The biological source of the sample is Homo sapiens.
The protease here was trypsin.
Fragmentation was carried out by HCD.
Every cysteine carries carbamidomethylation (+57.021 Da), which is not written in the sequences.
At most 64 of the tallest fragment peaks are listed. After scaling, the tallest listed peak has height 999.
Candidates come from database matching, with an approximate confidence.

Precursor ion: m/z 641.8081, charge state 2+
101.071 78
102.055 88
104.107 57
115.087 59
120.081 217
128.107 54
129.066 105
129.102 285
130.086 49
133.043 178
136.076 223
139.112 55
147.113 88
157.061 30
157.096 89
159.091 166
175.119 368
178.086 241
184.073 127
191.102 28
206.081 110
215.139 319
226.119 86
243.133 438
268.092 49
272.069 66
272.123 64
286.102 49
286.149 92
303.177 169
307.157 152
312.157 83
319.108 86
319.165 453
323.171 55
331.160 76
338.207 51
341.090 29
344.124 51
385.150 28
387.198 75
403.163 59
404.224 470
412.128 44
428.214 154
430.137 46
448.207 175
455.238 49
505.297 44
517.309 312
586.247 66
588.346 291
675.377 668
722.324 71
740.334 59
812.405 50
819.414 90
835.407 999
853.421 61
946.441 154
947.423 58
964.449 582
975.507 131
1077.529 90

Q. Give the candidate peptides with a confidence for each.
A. [Acetyl]-YLECSALTQR (firm)

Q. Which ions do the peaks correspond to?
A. 101.071 is immonium Q; 102.055 is immonium E; 133.043 is immonium C(cam); 136.076 is immonium Y; 175.119 is y1; 178.086 is a1; 206.081 is b1; 215.139 is internal LT; 243.133 is internal LE; 286.149 is y2-NH3; 303.177 is y2; 319.108 is internal CSA; 319.165 is b2; 385.150 is internal LEC-H2O; 387.198 is y3-NH3; 403.163 is internal LEC; 404.224 is y3; 448.207 is b3; 517.309 is y4; 588.346 is y5; 675.377 is y6; 835.407 is y7; 946.441 is y8-H2O; 947.423 is y8-NH3; 964.449 is y8; 1077.529 is y9

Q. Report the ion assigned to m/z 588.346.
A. The ion y5 gives the peak at m/z 588.346; it corresponds to the last 5 residues (ALTQR), charge 1+.

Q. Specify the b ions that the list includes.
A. b1, b2 and b3.

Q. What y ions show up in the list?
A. y1, y2, y3, y4, y5, y6, y7, y8 and y9.